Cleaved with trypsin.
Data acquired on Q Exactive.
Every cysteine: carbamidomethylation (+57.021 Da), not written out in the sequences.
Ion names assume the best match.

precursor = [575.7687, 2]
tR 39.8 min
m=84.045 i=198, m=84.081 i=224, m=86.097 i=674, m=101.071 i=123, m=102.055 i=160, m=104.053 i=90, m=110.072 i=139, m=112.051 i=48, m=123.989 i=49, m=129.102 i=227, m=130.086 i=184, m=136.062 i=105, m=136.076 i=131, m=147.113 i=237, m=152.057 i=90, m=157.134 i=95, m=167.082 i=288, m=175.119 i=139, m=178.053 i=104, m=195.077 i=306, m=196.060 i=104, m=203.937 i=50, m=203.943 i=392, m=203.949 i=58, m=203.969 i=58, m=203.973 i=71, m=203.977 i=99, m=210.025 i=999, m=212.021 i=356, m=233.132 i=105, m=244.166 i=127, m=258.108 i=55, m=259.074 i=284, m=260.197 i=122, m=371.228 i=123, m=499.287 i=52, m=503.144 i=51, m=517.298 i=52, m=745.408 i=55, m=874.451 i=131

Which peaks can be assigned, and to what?
- y1, 147.113
- y2, 260.197
- y4, 517.298
- y6, 745.408
- y7, 874.451
- y1-H2O, 129.102
- y1-NH3, 130.086
- y3-H2O, 371.228
- y4-H2O, 499.287
- b2-H2O, 259.074
- b4-H2O, 503.144
- a1, 102.055
- imm E-H2O, 84.045
- imm K-NH3, 84.081
- imm L/I, 86.097
- imm Q, 101.071
- imm M, 104.053

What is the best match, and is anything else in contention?
EM(ox)EDLQEIK (firm)

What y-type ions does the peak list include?
y1, y2, y4, y6 and y7.

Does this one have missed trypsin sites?
Zero.

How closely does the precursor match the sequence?
The calculated m/z comes out at 575.7685, for an error of +0.4 ppm.

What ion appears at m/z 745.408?
The signal at m/z 745.408 is annotated y6: the last 6 residues (DLQEIK), charge 1+.